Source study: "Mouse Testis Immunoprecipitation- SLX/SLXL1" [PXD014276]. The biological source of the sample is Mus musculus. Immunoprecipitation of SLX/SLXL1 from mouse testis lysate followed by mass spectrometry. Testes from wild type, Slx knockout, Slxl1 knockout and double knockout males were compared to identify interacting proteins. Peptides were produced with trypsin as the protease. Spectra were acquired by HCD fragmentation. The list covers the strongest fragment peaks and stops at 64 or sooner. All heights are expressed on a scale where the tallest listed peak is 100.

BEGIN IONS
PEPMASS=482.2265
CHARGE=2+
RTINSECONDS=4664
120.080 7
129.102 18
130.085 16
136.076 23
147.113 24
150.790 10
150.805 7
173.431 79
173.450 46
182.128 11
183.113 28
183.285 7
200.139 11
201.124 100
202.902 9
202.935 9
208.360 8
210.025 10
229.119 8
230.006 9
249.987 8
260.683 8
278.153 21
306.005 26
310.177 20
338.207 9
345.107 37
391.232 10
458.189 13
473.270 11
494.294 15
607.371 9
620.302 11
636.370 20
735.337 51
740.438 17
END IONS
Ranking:
- DLDNDLMK, confident
Mods: none | Explained intensity: 43% | Backbone bonds with an ion: 6 of 7 | Taxon: Mus musculus | Measured neutral mass: 962.438 Da | Stretches of unproven order: D1-L2
Peak labels: 129.102 -> y1-H2O+ | 130.085 -> y1-NH3+ | 147.113 -> y1+ | 201.124 -> a2+ | 229.119 -> b2+ | 278.153 -> y2+ | 345.107 -> int DND | 391.232 -> y3+ | 458.189 -> b4+ | 620.302 -> y5+ | 735.337 -> y6+